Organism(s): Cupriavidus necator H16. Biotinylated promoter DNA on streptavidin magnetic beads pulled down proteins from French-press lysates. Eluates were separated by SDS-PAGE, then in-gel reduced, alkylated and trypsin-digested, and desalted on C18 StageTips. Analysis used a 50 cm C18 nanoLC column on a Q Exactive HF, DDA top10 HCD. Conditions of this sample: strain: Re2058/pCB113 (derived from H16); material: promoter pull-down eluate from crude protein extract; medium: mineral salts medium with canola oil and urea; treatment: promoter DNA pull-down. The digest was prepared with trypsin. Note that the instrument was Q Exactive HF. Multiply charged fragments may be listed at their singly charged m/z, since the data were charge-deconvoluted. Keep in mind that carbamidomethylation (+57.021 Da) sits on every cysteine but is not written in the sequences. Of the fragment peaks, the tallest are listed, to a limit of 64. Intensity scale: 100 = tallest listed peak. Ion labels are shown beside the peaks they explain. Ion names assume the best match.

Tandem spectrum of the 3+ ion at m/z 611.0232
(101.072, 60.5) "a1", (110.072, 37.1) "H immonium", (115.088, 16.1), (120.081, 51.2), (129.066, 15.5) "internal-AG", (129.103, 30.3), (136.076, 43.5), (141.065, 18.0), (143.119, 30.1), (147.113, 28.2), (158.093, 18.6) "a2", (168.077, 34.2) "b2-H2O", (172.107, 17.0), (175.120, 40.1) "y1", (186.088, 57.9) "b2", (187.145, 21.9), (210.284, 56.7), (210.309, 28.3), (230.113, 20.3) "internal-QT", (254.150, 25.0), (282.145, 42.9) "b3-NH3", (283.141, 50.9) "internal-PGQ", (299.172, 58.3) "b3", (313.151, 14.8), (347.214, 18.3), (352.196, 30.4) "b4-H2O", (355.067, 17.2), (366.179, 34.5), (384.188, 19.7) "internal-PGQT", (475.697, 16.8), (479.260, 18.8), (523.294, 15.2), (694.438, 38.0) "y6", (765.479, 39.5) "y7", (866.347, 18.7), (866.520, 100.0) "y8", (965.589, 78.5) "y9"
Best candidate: QGLAPGQTIVTAGVHLLR - fairly confident
Mods: none
Molecular formula: C81H139N25O23
Calculated mass: 1830.0476 Da
Precursor mass error: +0.1 ppm
Matched intensity: 59%
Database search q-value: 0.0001